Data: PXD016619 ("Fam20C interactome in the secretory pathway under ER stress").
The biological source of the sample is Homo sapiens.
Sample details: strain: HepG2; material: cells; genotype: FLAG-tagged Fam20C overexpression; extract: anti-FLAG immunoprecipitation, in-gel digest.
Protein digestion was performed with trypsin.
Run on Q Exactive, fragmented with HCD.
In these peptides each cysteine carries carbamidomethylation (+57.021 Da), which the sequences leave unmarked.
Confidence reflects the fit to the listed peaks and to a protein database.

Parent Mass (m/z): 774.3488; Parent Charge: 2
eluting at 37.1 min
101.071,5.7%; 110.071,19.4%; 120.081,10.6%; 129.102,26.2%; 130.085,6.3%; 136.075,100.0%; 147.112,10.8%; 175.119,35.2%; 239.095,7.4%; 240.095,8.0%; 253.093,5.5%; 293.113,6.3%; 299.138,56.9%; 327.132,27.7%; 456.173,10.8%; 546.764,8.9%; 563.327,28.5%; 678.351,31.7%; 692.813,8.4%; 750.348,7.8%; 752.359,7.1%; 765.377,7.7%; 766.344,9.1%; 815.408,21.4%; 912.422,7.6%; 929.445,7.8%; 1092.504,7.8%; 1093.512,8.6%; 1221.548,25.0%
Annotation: 175.119 y1; 563.327 y4; 678.351 y5; 815.408 y6; 929.445 y7; 1092.504 y8; 546.764 y8(2+); 1221.548 y9; 692.813 y10(2+); 327.132 b2; 456.173 b3; 912.422 y7-17; 299.138 a2; 253.093 int(HD); 293.113 int(YE); 101.071 Q immonium; 110.071 H immonium; 120.081 F immonium; 136.075 Y immonium; 1093.512 y8 13C
Hits:
* YYEYNHDLFQR - 0.99
Modifications: none
Molecular formula: C72H94N18O21
Theoretical neutral mass: 1546.6841 Da
Mass error: -0.7 ppm
Bonds covered: 8 of 10
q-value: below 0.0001
Taxon: Homo sapiens
Precursor neutral mass: 1546.683 Da